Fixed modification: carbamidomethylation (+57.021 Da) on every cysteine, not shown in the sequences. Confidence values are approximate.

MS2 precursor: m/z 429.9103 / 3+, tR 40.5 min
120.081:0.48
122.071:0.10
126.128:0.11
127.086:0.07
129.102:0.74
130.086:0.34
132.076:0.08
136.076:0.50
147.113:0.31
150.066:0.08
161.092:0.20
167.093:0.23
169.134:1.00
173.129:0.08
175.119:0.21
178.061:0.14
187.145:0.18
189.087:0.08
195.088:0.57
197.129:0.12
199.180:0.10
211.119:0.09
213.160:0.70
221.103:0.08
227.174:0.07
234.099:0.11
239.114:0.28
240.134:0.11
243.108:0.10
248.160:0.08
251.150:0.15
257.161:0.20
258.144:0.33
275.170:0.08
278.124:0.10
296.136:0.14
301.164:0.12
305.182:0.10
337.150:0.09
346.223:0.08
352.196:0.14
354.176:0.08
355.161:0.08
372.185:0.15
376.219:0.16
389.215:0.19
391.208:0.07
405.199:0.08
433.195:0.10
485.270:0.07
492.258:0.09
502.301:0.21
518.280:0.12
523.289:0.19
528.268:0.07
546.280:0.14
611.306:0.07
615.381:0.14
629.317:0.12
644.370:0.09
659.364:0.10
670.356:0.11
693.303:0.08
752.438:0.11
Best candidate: [+26.0157]-TLGHTHLLNQK (low, 60%)
Measured neutral mass: 1286.709 Da
Peaks accounted for: 129.102 y1-H2O | 130.086 y1-NH3 | 147.113 y1 | 213.160 a2 | 257.161 y2-H2O | 258.144 y2-NH3 | 275.170 y2 | 278.124 int. GHT-H2O | 296.136 int. GHT | 352.196 int. THL | 372.185 y3-NH3 | 389.215 y3 | 433.195 int. GHTH | 485.270 y4-NH3 | 502.301 y4 | 518.280 b5-H2O | 615.381 y5 | 752.438 y6

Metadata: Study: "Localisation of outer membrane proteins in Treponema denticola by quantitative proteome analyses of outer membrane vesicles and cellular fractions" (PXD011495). The analysed material came from Treponema denticola ATCC 35405. The sample: strain: ATCC 35405. Enzyme used for proteolysis: trypsin. Spectra were acquired on Q Exactive.